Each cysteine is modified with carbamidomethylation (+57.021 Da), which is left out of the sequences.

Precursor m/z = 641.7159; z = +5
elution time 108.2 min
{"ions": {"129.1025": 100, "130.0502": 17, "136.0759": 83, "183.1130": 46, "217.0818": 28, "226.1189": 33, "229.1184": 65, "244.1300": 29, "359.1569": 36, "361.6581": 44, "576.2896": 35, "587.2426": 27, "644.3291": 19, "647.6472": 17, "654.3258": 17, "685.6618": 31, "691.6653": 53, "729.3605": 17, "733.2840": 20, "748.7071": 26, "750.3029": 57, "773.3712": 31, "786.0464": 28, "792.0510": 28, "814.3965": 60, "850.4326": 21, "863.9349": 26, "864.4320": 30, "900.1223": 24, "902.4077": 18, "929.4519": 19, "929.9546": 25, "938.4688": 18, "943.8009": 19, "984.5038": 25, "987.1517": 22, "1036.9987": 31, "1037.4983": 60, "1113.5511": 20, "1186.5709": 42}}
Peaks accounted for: 244.13 (b2) | 359.16 (b3) | 587.24 (b6) | 750.30 (b7) | 814.40 (b15++) | 863.93 (b16++) | 576.29 (b16+++) | 929.45 (b17++) | 1037.00 (b19++) | 691.67 (b19+++) | 729.36 (b20+++) | 1186.57 (b22++) | 943.80 (b26+++) | 229.12 (y2-H2O) | 226.12 (b2-H2O) | 733.28 (b7-NH3) | 217.08 (TD internal) | 136.08 (Imm-Y) | 864.43 (b16++ M+1) | 929.95 (b17++ M+1) | 1037.50 (b19++ M+1)
Peptide: DKDGNGYISAAELRHVMTNLGEKLTDEEV (confidence 0.90)
Modifications: none | Chemical formula: C135H218N38O50S | Monoisotopic mass: 3203.5405 Da | Precursor mass error: +0.8 ppm | Backbone bonds with an ion: 11 of 28 | Observed mass: 3203.543 Da | Residues the ladder does not order: D1-K2, G4-G6, I8-H15, T18-N19, G21-E22, K23-D26, E27-V29

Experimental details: Proteolytic enzyme: Asp-N. Precursors were fragmented using HCD; instrument: Orbitrap Exploris 480.